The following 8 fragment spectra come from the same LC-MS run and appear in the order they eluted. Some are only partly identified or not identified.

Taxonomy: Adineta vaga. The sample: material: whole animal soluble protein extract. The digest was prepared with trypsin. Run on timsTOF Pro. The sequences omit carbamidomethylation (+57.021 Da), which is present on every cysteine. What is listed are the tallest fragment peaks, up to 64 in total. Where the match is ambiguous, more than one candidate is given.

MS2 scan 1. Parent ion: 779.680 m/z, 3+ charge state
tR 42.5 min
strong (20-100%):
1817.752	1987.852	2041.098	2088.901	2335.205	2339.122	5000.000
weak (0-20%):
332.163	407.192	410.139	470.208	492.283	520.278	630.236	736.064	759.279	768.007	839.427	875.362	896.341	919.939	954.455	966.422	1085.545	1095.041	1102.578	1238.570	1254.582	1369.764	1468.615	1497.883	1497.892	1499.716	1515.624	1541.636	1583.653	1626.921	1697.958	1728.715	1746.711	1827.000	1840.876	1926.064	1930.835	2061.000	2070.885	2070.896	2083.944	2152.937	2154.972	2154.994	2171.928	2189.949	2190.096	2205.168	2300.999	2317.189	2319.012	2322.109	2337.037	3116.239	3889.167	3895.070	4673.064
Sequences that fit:
  FTTGIAYDDDTLKHECYCK, probability 50%
  FTTGLAYDDDTLKHECYCK, probability 50%
What each peak is under the best match:
mz,ion
470.208,y3
630.236,y4
759.279,y5
896.341,y6
1238.570,y9
1468.615,y11
1583.653,y12
1746.711,y13
1817.752,y14
1930.835,y15
1987.852,y16
2088.901,y17
2189.949,y18
407.192,b4
520.278,b5
1728.715,y13-18
2070.885,y17-18
2171.928,y18-18
332.163,b3-18
966.422,b9-18
492.283,a5
Likely co-fragmented peptide: MYDVEAEKVNTLIRPDGEKK [z=3] - b3 410.139, y13 1497.883, y14 1626.921, y15 1697.958, y16 1827.000, y17 1926.064, y18 2041.098, b18 2061.000

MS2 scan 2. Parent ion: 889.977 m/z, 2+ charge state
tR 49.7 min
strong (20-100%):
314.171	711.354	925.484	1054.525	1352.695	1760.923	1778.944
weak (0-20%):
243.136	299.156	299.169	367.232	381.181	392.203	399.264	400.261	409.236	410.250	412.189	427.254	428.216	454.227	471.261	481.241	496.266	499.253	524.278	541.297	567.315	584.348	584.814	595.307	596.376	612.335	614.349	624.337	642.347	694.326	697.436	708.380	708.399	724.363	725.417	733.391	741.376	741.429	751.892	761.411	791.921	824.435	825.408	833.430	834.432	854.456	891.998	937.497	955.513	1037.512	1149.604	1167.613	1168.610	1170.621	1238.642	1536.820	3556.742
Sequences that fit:
  IEAINAIETINTSPHR, probability 99%
What each peak is:
mz,ion
409.236,y3
496.266,y4
711.354,y6
824.435,y7
925.484,y8
1054.525,y9
1167.613,y10
1238.642,y11
1352.695,y12
733.391,y13^2
1536.820,y14
833.430,y15^2
243.136,b2
314.171,b3
427.254,b4
541.297,b5
612.335,b6
725.417,b7
854.456,b8
955.513,b9
392.203,y3-17
694.326,y6-17
1037.512,y9-17
1149.604,y10-18
524.278,b5-17
595.307,b6-17
708.399,b7-17
937.497,b9-18
1778.944,p
299.169,AIN internal
428.216,EAIN internal
1168.610,y10 M+1

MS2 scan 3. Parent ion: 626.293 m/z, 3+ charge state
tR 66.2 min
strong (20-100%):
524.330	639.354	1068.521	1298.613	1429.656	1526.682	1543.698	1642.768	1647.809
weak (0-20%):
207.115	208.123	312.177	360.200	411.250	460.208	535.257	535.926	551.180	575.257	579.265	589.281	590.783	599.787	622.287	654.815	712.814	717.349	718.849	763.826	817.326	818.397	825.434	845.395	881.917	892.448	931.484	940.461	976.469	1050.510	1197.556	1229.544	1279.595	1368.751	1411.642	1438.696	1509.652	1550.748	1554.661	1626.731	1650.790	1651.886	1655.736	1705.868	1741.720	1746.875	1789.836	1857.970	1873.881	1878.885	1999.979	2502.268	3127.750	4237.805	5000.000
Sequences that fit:
  SFVNMTEQDWDLVHR, probability 99%
What each peak is:
mz,ion
312.177,y2
411.250,y3
524.330,y4
639.354,y5
825.434,y6
940.461,y7
1068.521,y8
1197.556,y9
1298.613,y10
1429.656,y11
1543.698,y12
1642.768,y13
1789.836,y14
579.265,b5
1050.510,y8-18
1411.642,y11-18
1526.682,y12-17
207.115,a2

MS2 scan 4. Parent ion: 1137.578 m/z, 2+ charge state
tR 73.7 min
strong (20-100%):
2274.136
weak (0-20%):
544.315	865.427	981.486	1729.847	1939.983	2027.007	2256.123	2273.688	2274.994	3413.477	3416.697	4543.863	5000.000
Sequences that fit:
  KICVLDDHVAMAFAGLTADAR, probability 60%
What each peak is:
mz,ion
981.486,b8
2274.136,p

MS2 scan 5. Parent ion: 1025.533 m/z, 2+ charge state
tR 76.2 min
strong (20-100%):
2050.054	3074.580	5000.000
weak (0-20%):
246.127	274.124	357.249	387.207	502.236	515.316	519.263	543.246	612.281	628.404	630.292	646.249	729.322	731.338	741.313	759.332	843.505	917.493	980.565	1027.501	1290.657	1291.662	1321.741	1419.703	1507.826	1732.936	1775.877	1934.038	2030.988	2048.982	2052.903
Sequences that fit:
  DTTPQWPIMHAQLLGVSR, probability 90%
What each peak is:
mz,ion
843.505,y8
980.565,y9
1321.741,y12
1507.826,y13
1732.936,y15
917.493,y16^2
543.246,b5
729.322,b6
2050.054,p

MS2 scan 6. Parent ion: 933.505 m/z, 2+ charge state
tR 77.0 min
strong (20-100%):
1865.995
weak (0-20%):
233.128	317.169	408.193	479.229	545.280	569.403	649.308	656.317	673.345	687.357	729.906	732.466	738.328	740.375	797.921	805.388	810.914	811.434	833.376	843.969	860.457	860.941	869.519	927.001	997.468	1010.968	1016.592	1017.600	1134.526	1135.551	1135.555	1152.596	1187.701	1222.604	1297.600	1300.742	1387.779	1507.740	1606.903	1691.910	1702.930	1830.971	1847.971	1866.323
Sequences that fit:
  YPFASNGLFHYPLLVK, probability 99%
What each peak is:
mz,ion
569.403,y5
732.466,y6
869.519,y7
1016.592,y8
1300.742,y11
1387.779,y12
729.906,y13^2
1702.930,y15
408.193,b3
479.229,b4
997.468,b9
1134.526,b10
1297.600,b11
649.308,b11^2
1507.740,b13
810.914,b14^2
860.457,b15^2
833.376,b8-17
233.128,a2
1865.995,p
1017.600,y8 M+1

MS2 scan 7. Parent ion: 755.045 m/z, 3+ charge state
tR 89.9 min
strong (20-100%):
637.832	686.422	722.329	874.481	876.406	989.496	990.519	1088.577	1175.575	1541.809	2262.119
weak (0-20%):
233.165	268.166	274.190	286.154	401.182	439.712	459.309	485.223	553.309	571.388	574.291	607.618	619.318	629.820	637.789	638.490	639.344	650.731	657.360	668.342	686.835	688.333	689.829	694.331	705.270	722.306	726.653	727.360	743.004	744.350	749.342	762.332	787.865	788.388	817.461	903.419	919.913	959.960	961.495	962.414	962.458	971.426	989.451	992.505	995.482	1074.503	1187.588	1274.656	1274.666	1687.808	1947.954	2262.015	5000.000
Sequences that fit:
  RCEYIPGIWVDGMDILAVR, probability 90%
What each peak is:
mz,ion
274.190,y2
571.388,y5
686.422,y6
817.461,y7
874.481,y8
1088.577,y10
1541.809,y14
722.329,b5
876.406,b7
989.496,b8
1175.575,b9
1274.656,b10
637.832,b10^2
903.419,b15^2
959.960,b16^2
995.482,b17^2
401.182,b6-18^2
694.331,a5
961.495,a8
268.166,IPG internal
286.154,WV internal
668.342,PGIWVD internal

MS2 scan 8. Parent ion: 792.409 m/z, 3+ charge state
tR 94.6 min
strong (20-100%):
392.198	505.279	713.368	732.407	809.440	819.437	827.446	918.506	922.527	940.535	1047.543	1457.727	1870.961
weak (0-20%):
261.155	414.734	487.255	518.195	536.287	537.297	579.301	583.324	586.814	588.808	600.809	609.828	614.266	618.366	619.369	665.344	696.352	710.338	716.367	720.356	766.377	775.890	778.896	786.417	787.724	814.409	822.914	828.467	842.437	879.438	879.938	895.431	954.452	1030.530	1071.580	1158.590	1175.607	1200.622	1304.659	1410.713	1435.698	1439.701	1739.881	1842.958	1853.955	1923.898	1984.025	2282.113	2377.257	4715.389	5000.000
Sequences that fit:
  EKVEEVLLMEQEVSNLIMNK, probability 99%
What each peak is:
mz,ion
261.155,y2
392.198,y3
505.279,y4
618.366,y5
732.407,y6
819.437,y7
918.506,y8
1047.543,y9
1175.607,y10
1304.659,y11
1435.698,y12
827.446,b7
940.535,b8
1071.580,b9
536.287,b9^2
1200.622,b10
600.809,b10^2
1457.727,b12
778.896,b13^2
879.438,b15^2
1870.961,b16
1984.025,b17
1030.530,y9-17
1158.590,y10-17
579.301,y10-18^2
766.377,y13-17^2
822.914,y14-17^2
696.352,b6-18
809.440,b7-18
922.527,b8-18
1439.701,b12-18
720.356,b12-18^2
1739.881,b15-18
1853.955,b16-17
1842.958,a16
786.417,p-18^3
487.255,LLME internal
879.938,b15^2 M+1